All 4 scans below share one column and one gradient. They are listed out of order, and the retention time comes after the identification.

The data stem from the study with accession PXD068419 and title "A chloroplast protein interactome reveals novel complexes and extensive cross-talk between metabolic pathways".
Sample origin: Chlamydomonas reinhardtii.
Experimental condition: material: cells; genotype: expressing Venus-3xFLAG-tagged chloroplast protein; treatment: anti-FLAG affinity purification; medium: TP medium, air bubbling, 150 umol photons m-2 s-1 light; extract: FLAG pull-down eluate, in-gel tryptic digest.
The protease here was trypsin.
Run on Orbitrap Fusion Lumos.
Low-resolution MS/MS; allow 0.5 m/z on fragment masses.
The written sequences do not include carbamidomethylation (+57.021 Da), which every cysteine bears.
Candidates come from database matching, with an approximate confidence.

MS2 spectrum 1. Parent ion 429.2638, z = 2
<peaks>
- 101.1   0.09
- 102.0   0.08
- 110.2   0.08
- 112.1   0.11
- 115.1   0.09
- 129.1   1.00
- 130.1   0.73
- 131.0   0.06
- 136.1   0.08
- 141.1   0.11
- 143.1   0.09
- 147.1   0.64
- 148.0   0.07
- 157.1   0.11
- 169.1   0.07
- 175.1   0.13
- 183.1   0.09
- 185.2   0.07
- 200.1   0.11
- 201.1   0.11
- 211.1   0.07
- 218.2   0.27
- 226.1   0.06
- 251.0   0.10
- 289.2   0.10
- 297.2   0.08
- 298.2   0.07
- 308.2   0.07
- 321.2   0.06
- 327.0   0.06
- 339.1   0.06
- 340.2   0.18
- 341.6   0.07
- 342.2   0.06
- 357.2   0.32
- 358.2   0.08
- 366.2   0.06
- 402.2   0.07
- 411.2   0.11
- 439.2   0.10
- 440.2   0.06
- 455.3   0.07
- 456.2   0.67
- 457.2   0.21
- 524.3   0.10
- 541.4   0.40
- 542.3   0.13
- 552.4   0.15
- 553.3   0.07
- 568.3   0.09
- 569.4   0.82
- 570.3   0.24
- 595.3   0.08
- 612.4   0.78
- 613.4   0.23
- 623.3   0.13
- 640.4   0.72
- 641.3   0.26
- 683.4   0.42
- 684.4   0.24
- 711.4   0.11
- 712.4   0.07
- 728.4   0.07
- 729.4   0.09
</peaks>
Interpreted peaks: 147.1 = y1; 218.2 = y2; 289.2 = y3; 402.2 = y4; 357.2 = b3; 456.2 = b4; 569.4 = b5; 640.4 = b6; 711.4 = b7; 211.1 = b2-17; 339.1 = b3-18; 340.2 = b3-17; 439.2 = b4-17; 552.4 = b5-17; 623.3 = b6-17; 129.1 = a1; 200.1 = a2 or y2-18; 358.2 = b3 iso1; 457.2 = b4 iso1; 553.3 = b5-17 iso1; 570.3 = b5 iso1; 641.3 = b6 iso1; 712.4 = b7 iso1
Peptide: RAEVLAAK
Reliability: 98%
RT: 21.4 min

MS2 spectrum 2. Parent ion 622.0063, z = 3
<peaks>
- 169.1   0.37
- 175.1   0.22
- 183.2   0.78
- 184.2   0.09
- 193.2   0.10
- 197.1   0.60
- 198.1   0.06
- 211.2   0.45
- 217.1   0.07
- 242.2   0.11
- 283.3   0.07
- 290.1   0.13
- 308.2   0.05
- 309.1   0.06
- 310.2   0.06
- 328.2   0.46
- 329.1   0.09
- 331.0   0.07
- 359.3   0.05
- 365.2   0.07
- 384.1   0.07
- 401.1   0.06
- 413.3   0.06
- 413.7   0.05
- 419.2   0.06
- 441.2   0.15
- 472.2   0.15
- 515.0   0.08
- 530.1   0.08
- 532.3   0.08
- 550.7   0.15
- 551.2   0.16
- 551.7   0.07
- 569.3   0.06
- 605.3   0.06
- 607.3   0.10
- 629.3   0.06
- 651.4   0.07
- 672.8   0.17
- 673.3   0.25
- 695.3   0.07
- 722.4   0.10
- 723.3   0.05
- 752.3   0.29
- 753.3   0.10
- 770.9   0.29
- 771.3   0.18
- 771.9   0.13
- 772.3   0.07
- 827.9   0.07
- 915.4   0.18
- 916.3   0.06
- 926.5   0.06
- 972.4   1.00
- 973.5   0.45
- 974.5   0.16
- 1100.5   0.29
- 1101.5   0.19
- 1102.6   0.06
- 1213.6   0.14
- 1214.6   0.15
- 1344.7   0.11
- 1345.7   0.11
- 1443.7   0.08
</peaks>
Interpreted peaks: 175.1 = y1; 290.1 = y2; 419.2 = y3; 532.3 = y4; 695.3 = y5; 752.3 = y6; 915.4 = y7; 972.4 = y8; 1100.5 = y9; 551.2 = y9^2; 1213.6 = y10; 607.3 = y10^2; 1344.7 = y11; 672.8 = y11^2; 1443.7 = y12; 722.4 = y12^2; 770.9 = y13^2; 827.9 = y14^2; 211.2 = b2; 651.4 = b6; 401.1 = y3-18; 183.2 = a2; 753.3 = y6 iso1; 916.3 = y7 iso1; 973.5 = y8 iso1; 1101.5 = y9 iso1; 1345.7 = y11 iso1
Peptide: IPLPVMLKGYGYLEDR
Reliability: 99%
RT: 32.4 min

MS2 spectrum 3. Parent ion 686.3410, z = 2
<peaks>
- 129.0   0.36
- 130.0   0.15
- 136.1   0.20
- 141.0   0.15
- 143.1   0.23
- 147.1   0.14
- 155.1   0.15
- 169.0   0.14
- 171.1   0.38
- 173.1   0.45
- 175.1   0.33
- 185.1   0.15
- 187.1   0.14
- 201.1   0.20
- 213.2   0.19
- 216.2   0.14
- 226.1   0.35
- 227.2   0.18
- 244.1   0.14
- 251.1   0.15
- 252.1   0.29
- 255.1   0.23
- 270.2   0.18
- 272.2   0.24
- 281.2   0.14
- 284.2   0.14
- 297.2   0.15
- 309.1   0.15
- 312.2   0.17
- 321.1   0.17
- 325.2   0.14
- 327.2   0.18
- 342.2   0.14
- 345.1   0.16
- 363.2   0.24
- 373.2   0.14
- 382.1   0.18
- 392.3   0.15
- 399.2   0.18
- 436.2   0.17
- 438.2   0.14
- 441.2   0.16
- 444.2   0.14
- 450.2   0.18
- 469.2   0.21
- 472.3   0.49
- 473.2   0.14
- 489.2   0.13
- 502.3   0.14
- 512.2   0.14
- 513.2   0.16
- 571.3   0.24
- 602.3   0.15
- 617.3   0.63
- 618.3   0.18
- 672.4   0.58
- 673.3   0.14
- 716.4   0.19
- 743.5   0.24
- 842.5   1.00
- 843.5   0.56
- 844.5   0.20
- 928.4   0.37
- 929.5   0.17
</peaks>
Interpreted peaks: 147.1 = y1; 321.1 = y3; 392.3 = y4; 617.3 = y7; 716.4 = y8; 928.4 = y10; 201.1 = b2; 345.1 = b4; 444.2 = b5; 129.0 = y1-18; 216.2 = y2-18; 502.3 = y6-18; 270.2 = b3-18; 327.2 = b4-18; 173.1 = a2; 513.2 = a6; 618.3 = y7 iso1; 929.5 = y10 iso1
Peptide: EASGVPDVPGAASSK
Reliability: 99%
RT: 25.6 min

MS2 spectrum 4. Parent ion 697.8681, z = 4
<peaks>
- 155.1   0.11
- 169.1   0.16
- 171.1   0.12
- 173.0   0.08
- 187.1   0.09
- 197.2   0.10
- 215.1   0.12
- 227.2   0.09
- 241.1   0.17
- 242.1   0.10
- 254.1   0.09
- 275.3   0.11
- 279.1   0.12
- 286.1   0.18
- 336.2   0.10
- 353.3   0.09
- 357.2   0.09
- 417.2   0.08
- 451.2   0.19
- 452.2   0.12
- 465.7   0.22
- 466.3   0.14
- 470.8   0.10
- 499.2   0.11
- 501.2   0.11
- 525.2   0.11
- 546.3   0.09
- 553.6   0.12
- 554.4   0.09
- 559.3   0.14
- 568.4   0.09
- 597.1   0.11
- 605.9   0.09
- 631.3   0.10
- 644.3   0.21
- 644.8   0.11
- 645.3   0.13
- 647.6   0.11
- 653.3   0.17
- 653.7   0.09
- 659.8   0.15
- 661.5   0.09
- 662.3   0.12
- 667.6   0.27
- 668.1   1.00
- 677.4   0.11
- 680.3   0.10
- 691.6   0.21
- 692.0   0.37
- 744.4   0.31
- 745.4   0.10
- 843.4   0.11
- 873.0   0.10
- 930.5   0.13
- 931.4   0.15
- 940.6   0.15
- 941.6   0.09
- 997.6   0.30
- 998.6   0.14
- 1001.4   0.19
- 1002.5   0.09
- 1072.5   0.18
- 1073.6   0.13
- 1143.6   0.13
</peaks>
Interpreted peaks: 275.3 = y2; 417.2 = y4; 546.3 = y5; 744.4 = y7; 843.4 = y8; 940.6 = y9; 470.8 = y9^2; 997.6 = y10; 691.6 = y14^2; 173.0 = b2; 336.2 = b3; 451.2 = b4; 1072.5 = b21^2; 155.1 = b2-18; 745.4 = y7 iso1; 941.6 = y9 iso1; 998.6 = y10 iso1
Peptide: DGYDVAAPYAREVVDAVGPVVVEAAKK
Reliability: 99%
RT: 32.8 min